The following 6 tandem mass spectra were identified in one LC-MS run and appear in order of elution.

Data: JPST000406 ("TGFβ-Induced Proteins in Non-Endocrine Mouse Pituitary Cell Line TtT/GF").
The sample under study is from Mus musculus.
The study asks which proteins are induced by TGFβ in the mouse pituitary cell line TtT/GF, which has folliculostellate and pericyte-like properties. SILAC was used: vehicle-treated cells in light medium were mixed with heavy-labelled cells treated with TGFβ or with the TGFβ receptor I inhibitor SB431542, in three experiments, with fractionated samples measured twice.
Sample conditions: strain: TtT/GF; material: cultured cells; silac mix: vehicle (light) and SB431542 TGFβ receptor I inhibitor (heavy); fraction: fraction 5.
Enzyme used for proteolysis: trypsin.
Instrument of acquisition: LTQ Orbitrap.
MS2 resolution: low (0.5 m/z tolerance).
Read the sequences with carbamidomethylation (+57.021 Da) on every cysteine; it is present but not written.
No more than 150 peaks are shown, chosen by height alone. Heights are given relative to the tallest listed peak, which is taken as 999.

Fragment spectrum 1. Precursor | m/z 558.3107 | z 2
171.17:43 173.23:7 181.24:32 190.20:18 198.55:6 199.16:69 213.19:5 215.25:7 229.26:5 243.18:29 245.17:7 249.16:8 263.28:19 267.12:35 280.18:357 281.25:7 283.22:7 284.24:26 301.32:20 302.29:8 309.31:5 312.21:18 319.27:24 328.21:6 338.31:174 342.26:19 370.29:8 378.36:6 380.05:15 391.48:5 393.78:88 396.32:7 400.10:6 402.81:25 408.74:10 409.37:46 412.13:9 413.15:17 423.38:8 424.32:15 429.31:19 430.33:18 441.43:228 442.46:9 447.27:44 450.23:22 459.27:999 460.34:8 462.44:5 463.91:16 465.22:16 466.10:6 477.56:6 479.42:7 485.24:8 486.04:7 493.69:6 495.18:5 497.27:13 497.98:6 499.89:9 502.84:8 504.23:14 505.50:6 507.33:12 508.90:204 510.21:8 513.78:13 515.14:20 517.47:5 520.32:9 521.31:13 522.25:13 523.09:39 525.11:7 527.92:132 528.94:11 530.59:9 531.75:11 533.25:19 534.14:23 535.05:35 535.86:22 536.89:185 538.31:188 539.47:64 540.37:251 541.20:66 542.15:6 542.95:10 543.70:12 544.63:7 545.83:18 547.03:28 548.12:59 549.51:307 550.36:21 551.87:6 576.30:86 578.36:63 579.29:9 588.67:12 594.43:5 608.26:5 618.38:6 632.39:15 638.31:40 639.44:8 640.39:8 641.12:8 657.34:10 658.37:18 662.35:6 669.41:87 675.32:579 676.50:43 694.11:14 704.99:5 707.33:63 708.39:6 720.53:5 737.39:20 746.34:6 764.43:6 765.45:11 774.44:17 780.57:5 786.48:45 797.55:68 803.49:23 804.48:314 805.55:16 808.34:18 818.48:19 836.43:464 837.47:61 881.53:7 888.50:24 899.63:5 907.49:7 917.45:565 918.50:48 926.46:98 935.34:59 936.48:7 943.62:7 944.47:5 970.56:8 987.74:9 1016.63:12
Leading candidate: VVLEHEEVR(+6.02)
How sure: 99%
Mods: a heavy SILAC label on R9; Calculated mass: 1114.6078 Da; Mass error: -0.9 ppm
Assignments: 280.18 (y2); 409.37 (y3); 538.31 (y4); 675.32 (y5); 338.31 (y5++); 804.48 (y6); 402.81 (y6++); 917.45 (y7); 459.27 (y7++); 508.90 (y8++); 199.16 (b2); 441.43 (b4); 578.36 (b5); 707.33 (b6); 836.43 (b7); 786.48 (y6-H2O); 393.78 (y6-H2O++); 171.17 (a2); 284.24 (a3); 549.51 (precursor-H2O++); 442.46 (b4 M+1); 539.47 (y4 M+1); 579.29 (b5 M+1); 676.50 (y5 M+1); 708.39 (b6 M+1); 805.55 (y6 M+1); 837.47 (b7 M+1)

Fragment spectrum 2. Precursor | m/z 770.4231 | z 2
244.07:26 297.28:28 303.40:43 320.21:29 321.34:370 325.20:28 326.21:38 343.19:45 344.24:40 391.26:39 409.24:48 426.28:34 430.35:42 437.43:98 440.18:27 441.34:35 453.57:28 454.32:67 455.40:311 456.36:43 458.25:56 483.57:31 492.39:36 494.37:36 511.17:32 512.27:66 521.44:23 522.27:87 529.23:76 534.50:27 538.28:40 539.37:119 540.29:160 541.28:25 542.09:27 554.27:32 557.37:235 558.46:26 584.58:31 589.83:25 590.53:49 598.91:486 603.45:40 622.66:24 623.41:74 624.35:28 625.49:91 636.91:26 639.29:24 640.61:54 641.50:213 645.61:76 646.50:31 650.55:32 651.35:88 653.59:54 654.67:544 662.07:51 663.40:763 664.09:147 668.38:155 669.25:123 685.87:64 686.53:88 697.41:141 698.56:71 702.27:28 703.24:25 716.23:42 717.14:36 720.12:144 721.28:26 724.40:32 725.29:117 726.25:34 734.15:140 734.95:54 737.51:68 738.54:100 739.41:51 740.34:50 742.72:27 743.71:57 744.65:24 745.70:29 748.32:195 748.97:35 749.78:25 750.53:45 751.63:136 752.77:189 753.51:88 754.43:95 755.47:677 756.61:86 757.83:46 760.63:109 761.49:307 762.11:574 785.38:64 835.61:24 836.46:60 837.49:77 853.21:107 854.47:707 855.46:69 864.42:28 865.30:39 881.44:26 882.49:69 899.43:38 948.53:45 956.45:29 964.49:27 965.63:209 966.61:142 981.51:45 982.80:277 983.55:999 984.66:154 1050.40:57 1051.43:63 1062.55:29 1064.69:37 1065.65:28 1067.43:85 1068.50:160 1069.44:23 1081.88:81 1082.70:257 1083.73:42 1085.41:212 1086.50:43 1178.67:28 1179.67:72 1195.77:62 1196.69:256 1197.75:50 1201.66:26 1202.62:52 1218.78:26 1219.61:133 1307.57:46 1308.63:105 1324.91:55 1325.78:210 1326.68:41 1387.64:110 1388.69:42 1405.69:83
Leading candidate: TLENVEVNGEK(+6.02)PAK(+6.02)
How sure: 99%
Mods: a heavy SILAC label on K11 and a heavy SILAC label on K14; Calculated mass: 1538.8343 Da; Mass error: -1.7 ppm
Assignments: 321.34 (y3); 455.40 (y4); 584.58 (y5); 641.50 (y6); 755.47 (y7); 854.47 (y8); 983.55 (y9); 1082.70 (y10); 1196.69 (y11); 598.91 (y11++); 1325.78 (y12); 663.40 (y12++); 720.12 (y13++); 458.25 (b4); 557.37 (b5); 686.53 (b6); 785.38 (b7); 899.43 (b8); 956.45 (b9); 1219.61 (b11); 1387.64 (b13); 437.43 (y4-H2O); 623.41 (y6-H2O); 737.51 (y7-H2O); 738.54 (y7-NH3); 965.63 (y9-H2O); 1064.69 (y10-H2O); 1178.67 (y11-H2O); 1179.67 (y11-NH3); 326.21 (b3-H2O); 440.18 (b4-H2O); 441.34 (b4-NH3); 539.37 (b5-H2O); 540.29 (b5-NH3); 668.38 (b6-H2O); 882.49 (b8-NH3); 1068.50 (b10-NH3); 1201.66 (b11-H2O); 1202.62 (b11-NH3); 430.35 (a4); 761.49 (precursor-H2O++); 456.36 (y4 M+1); 541.28 (b5-NH3 M+1); 558.46 (b5 M+1); 739.41 (y7-NH3 M+1); 756.61 (y7 M+1); 855.46 (y8 M+1); 984.66 (y9 M+1); 1069.44 (b10-NH3 M+1); 1083.73 (y10 M+1); 1197.75 (y11 M+1); 1326.68 (y12 M+1); 1388.69 (b13 M+1)

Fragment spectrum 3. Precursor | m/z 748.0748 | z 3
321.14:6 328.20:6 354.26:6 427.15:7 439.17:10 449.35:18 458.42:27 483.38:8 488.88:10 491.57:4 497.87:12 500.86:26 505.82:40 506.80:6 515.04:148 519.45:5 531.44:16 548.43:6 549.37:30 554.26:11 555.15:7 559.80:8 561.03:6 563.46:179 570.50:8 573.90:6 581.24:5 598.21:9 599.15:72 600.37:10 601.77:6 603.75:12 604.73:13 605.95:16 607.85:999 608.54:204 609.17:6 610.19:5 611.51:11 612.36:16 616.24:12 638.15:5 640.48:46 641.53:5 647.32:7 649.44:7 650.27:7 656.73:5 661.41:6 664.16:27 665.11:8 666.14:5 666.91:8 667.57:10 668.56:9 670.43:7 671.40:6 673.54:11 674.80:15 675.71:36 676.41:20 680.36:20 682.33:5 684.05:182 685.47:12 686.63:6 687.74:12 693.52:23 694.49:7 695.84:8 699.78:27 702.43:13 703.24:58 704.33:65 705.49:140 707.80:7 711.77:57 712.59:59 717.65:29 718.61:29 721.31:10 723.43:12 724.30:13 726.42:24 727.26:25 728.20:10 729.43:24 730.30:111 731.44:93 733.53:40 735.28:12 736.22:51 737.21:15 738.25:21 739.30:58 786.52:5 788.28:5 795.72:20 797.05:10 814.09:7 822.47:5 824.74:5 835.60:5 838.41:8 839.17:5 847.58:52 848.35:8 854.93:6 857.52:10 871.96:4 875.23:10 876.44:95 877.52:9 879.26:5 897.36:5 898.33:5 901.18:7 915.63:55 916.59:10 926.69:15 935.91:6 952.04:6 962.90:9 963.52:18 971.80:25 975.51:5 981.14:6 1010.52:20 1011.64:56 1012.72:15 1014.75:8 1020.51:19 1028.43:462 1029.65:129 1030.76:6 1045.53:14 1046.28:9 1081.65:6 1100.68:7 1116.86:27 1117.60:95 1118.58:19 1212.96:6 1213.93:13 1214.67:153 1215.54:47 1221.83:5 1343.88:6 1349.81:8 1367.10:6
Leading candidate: QSR(+6.02)PPLTELPPGSPETPGLEK(+6.02)
How sure: 90%
Mods: a heavy SILAC label on R3 and a heavy SILAC label on K21; Calculated mass: 2241.2044 Da; Mass error: -0.8 ppm
Assignments: 549.37 (y5); 876.44 (y8); 1117.60 (y11); 1214.67 (y12); 607.85 (y12++); 705.49 (y20+++); 1028.43 (b9); 515.04 (b9++); 563.46 (b10++); 640.48 (b12++); 684.05 (b13++); 847.58 (b16++); 1010.52 (b9-H2O); 1011.64 (b9-NH3); 877.52 (y8 M+1); 1012.72 (b9-NH3 M+1); 1118.58 (y11 M+1); 1215.54 (y12 M+1)

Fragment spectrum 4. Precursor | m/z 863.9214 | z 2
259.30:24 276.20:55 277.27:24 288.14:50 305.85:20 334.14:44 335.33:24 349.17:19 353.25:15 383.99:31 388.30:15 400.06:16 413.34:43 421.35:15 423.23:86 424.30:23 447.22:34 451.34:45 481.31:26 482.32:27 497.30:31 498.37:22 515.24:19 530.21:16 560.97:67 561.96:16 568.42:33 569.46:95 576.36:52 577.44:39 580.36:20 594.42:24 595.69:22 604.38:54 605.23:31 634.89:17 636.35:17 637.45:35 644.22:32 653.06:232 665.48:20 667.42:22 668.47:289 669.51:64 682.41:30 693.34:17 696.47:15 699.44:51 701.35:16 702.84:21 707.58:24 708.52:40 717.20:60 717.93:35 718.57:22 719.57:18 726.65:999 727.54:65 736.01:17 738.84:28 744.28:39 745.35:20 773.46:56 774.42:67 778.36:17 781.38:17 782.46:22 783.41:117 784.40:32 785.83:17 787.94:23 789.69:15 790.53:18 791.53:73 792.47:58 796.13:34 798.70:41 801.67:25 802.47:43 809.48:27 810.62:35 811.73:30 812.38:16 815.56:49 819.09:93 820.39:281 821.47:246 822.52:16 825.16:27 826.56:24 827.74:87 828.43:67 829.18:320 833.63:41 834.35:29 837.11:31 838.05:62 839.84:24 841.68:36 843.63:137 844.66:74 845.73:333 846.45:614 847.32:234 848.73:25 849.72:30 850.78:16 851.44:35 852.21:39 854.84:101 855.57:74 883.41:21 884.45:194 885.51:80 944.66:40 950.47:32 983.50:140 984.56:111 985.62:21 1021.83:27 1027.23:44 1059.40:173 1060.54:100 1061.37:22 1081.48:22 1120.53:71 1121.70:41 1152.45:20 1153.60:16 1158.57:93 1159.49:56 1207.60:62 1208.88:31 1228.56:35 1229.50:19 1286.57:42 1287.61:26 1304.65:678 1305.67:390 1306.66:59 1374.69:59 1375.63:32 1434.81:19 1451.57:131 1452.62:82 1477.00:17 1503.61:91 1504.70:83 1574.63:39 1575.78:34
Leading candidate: FQFPSHVTDVSEEAK(+6.02)
How sure: 99%
Mods: a heavy SILAC label on K15; Calculated mass: 1725.8305 Da; Mass error: -1.3 ppm
Assignments: 482.32 (y4); 569.46 (y5); 668.47 (y6); 783.41 (y7); 884.45 (y8); 983.50 (y9); 1120.53 (y10); 1207.60 (y11); 1304.65 (y12); 653.06 (y12++); 1451.57 (y13); 726.65 (y13++); 276.20 (b2); 423.23 (b3); 744.28 (b6); 843.63 (b7); 1059.40 (b9); 1158.57 (b10); 1374.69 (b12); 1503.61 (b13); 1574.63 (b14); 1286.57 (y12-H2O); 1228.56 (b11-NH3); 854.84 (precursor-H2O++); 424.30 (b3 M+1); 669.51 (y6 M+1); 745.35 (b6 M+1); 784.40 (y7 M+1); 844.66 (b7 M+1); 885.51 (y8 M+1); 984.56 (y9 M+1); 1060.54 (b9 M+1); 1121.70 (y10 M+1); 1159.49 (b10 M+1); 1229.50 (b11-NH3 M+1); 1305.67 (y12 M+1); 1375.63 (b12 M+1); 1452.62 (y13 M+1); 1504.70 (b13 M+1); 1575.78 (b14 M+1)

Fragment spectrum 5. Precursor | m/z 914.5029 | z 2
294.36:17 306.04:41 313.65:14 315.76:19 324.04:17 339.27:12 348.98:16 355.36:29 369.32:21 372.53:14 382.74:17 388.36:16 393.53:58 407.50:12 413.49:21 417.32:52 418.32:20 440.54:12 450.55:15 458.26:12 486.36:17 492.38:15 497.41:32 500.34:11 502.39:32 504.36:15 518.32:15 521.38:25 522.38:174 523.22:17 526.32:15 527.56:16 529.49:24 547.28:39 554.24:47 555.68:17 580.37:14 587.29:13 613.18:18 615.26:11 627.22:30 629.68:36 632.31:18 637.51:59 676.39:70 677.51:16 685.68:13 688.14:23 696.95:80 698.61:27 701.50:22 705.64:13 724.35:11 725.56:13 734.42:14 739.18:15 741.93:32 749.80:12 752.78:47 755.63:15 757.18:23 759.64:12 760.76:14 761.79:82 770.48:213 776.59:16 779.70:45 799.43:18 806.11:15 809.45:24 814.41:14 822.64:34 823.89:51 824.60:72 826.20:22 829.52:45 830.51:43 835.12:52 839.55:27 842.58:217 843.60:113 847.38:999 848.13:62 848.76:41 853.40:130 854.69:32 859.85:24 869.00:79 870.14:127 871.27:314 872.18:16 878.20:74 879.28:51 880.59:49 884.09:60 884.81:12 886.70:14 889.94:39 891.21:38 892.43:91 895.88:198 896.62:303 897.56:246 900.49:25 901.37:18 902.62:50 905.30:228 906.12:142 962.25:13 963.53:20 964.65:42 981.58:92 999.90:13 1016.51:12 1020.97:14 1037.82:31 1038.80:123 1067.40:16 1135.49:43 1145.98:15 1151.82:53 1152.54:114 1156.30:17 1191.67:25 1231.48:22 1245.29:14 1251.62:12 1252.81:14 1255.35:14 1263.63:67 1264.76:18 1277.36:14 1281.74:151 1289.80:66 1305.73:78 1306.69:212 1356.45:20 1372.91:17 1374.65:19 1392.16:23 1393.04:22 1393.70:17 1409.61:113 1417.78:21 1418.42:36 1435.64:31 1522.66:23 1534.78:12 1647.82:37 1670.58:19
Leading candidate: AAYLQENGK(+6.02)PLDEVLR(+6.02)
How sure: 99%
Mods: a heavy SILAC label on K9 and a heavy SILAC label on R16; Calculated mass: 1826.9929 Da; Mass error: -0.9 ppm
Assignments: 522.38 (y4); 637.51 (y5); 1038.80 (y9); 1152.54 (y10); 1281.74 (y11); 1409.61 (y12); 761.79 (y13++); 306.04 (b3); 547.28 (b5); 676.39 (b6); 1191.67 (b11); 1306.69 (b12); 1435.64 (b13); 1647.82 (b15); 1263.63 (y11-H2O); 870.14 (y15-H2O++); 1417.78 (b13-H2O); 847.38 (b8 or y7); 981.58 (y8 or b9); 905.30 (precursor-H2O++); 523.22 (y4 M+1); 677.51 (b6 M+1); 1264.76 (y11-H2O M+1)

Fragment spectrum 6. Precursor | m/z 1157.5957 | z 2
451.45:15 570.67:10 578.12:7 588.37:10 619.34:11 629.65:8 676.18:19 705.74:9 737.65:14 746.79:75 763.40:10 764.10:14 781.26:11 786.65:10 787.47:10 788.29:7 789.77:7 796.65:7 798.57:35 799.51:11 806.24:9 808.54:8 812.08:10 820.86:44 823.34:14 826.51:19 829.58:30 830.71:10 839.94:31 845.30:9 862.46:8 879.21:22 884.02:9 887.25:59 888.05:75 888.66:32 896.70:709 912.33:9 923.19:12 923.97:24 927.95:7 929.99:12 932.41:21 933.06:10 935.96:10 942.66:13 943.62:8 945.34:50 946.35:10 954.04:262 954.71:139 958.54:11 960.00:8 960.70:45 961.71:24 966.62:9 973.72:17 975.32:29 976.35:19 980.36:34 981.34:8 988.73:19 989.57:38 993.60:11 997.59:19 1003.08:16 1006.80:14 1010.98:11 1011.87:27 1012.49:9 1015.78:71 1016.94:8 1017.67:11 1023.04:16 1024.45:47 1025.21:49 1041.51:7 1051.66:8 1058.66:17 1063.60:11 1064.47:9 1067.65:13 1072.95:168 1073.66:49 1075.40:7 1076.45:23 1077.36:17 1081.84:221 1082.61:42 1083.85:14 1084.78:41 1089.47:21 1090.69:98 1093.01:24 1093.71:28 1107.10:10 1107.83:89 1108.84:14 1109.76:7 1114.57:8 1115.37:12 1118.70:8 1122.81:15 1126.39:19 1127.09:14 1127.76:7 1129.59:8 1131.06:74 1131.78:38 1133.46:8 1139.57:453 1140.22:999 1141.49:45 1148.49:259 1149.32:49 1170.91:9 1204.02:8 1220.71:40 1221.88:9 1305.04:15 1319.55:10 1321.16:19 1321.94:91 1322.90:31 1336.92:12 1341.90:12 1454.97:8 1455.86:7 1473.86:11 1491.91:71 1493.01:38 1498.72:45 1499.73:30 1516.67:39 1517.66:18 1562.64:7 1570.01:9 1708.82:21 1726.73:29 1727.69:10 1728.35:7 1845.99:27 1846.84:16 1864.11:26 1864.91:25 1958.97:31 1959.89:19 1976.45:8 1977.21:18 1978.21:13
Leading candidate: EYDDNGEGITIFR(+6.02)PLHLANK(+6.02)
How sure: 99%
Mods: a heavy SILAC label on R13 and a heavy SILAC label on K20; Calculated mass: 2313.1792 Da; Mass error: -1.0 ppm
Assignments: 798.57 (y7); 960.70 (y8); 1107.83 (y9); 1220.71 (y10); 1321.94 (y11); 1491.91 (y13); 746.79 (y13++); 896.70 (y16++); 954.04 (y17++); 1011.87 (y18++); 1516.67 (b13); 1726.73 (b15); 1864.11 (b16); 1081.84 (b19++); 1090.69 (y9-NH3); 975.32 (b9-H2O); 1076.45 (b10-H2O); 1498.72 (b13-H2O); 1708.82 (b15-H2O); 1845.99 (b16-H2O); 1958.97 (b17-H2O); 1072.95 (b19-H2O++ or b19-NH3++); 1148.49 (precursor-H2O++); 799.51 (y7 M+1); 961.71 (y8 M+1); 1077.36 (b10-H2O M+1); 1108.84 (y9 M+1); 1221.88 (y10 M+1); 1322.90 (y11 M+1); 1493.01 (y13 M+1); 1517.66 (b13 M+1); 1727.69 (b15 M+1); 1846.84 (b16-H2O M+1); 1959.89 (b17-H2O M+1)